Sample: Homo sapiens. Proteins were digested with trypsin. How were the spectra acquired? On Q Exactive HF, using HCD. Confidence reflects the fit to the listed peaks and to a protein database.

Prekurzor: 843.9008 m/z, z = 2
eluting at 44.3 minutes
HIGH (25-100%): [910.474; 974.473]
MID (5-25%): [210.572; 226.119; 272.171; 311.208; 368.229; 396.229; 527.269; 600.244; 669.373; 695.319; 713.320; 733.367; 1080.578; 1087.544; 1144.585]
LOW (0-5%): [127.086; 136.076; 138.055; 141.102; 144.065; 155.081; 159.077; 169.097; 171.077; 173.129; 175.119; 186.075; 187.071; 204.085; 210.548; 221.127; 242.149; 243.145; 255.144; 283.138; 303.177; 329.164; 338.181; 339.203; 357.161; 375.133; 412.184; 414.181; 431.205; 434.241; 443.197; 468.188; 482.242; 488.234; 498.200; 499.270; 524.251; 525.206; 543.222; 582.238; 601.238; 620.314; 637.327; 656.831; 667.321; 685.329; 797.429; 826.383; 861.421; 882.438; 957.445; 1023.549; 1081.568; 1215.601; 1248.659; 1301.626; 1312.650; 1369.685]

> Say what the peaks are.
y1 +R 175.119, y3 +GA 303.177, y6 +GLM(+15.99) 620.314, y7 +P(+15.99) 733.367, y9 +GA 861.421, y10 +P(+15.99) 974.473, y11 +I 1087.544, y12 +G 1144.585, y13 +A 1215.601, y14 +P 1312.650, y14++ 656.831, y15 +G 1369.685, b2 +GE 187.071, b4 +MG 375.133, b6 +PA 543.222, b7 +G 600.244, b8 +I 713.320, b9 +P(+15.99) 826.383, y9-CH4SO 797.429, y10-CH4SO 910.474, y10-NH3 957.445, y11-CH4SO 1023.549, y12-CH4SO 1080.578, y14-CH4SO 1248.659, b6-H2O 525.206, b7-H2O 582.238, b8-H2O 695.319, a2 159.077, a8 685.329, int GP-CO 127.086, int PA-CO 141.102, int GP 155.081, int PA 169.097, int P(+15.99)G 171.077, int GPA 226.119, int AGI 242.149, int GPAG 283.138, int PAGI 339.203, int MGPA 357.161, int P(+15.99)GAP(+15.99)G 412.184

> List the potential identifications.
GEMGPAGIP(+15.99)GAP(+15.99)GLM(+15.99)GAR
Match confidence: fairly high
Other contenders: none